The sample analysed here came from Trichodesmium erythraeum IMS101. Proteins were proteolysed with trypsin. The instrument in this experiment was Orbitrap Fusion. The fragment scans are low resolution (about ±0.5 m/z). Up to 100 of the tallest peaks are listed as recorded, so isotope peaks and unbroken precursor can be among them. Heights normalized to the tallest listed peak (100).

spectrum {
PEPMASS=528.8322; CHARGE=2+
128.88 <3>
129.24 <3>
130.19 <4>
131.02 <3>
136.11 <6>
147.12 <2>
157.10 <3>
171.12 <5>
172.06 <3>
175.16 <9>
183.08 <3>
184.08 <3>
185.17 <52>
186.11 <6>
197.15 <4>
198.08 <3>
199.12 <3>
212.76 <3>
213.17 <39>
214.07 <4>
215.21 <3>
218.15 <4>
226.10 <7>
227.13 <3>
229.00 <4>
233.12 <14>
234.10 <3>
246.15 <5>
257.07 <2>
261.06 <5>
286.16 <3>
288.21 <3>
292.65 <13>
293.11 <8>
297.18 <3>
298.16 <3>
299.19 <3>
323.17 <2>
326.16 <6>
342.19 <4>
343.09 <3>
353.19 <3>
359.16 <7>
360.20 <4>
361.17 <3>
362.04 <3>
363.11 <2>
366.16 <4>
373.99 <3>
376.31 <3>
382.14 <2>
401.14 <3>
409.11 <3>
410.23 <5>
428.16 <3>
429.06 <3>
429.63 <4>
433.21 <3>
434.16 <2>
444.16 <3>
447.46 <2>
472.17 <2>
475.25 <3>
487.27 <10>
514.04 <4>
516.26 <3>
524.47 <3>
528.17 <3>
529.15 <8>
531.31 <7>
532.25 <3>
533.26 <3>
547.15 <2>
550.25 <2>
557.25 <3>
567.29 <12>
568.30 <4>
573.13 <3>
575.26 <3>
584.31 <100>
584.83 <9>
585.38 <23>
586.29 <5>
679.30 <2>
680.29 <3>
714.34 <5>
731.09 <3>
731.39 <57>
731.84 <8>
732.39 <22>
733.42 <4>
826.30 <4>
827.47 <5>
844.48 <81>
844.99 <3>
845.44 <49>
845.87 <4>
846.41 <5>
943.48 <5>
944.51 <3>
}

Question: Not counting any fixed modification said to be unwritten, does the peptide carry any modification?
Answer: No, there is none to report.

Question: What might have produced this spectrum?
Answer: LVIFPQALR
Estimated confidence: 0.99

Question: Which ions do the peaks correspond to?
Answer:
584.31: y(5)
844.48: y(7)
731.39: y(6)
185.17: a(2)
213.17: b(2)
292.65: y(5)++
567.29: y(5)-NH3
487.27: y(4)
175.16: y(1)
359.16: y(3)
326.16: b(3)
827.47: y(7)-NH3
714.34: y(6)-NH3
342.19: y(3)-NH3
568.30: y(5)-NH3 isotope
157.10: y(1)-H2O
288.21: y(2)

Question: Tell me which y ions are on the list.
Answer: y1, y2, y3, y4, y5, y6 and y7.

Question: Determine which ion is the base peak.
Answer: That's y(5) at m/z 584.31, in other words the last 5 residues (PQALR), charge 1+.

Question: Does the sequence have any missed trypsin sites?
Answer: Missed cleavages: none.

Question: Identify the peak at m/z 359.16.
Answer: That peak, m/z 359.16, is y(3): the last 3 residues (ALR), charge 1+.